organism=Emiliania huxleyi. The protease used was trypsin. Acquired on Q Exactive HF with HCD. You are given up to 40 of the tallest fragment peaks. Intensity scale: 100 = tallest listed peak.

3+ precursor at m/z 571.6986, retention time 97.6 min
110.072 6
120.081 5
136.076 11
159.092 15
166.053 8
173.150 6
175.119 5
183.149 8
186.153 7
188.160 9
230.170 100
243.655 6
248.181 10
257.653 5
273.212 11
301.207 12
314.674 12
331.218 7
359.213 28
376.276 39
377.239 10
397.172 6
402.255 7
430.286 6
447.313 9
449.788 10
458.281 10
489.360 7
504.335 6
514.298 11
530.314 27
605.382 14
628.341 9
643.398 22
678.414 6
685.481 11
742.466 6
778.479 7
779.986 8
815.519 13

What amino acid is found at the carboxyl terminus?
It is lysine (K).

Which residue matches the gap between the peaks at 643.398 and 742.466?
Observed 99.068, residue mass 99.068, matched to valine (V).

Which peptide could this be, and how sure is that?
[+229.1629]-ATQLVRPLTQK[+229.1629]
Conf.: high, 99%

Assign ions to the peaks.
230.170 = tag ion | 376.276 = y1 | 530.314 = b3 | 643.398 = b4 | 605.382 = y3 | 815.519 = y5 | 301.207 = b1 | 273.212 = a1 | 449.788 = b6^2+ | 402.255 = b2 | 742.466 = b5 | 504.335 = y2

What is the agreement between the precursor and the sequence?
By calculation the m/z is 571.6978, which means an error of +1.5 ppm.

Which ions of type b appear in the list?
b1, b2, b3, b4, b5 and b6.